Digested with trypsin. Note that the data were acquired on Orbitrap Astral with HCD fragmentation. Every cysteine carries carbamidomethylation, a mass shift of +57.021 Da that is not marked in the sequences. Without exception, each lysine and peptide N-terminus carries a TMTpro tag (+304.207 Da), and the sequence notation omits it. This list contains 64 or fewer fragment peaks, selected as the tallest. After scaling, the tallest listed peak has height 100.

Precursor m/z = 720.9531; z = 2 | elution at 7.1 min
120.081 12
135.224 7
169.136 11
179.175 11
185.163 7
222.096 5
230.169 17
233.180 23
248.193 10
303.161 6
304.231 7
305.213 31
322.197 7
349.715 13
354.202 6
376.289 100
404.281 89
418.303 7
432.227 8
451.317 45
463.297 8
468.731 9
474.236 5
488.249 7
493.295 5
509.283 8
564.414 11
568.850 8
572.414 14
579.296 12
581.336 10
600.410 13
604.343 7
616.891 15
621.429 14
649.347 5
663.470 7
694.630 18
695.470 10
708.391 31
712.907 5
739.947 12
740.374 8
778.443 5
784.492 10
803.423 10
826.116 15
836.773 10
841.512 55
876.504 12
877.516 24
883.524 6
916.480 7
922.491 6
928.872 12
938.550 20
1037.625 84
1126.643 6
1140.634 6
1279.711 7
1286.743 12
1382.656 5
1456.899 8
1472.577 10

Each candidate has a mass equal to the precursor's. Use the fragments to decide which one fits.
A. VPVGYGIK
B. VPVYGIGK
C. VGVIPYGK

VPVGYGIK, choice A.

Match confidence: 99%
Fragment matches:
451.317 y1
564.414 y2
621.429 y3
784.492 y4
841.512 y5
1037.625 y7
404.281 b1
600.410 b3
877.516 b6
376.289 a1
572.414 a3
474.236 internal PVGYG
305.213 tag ion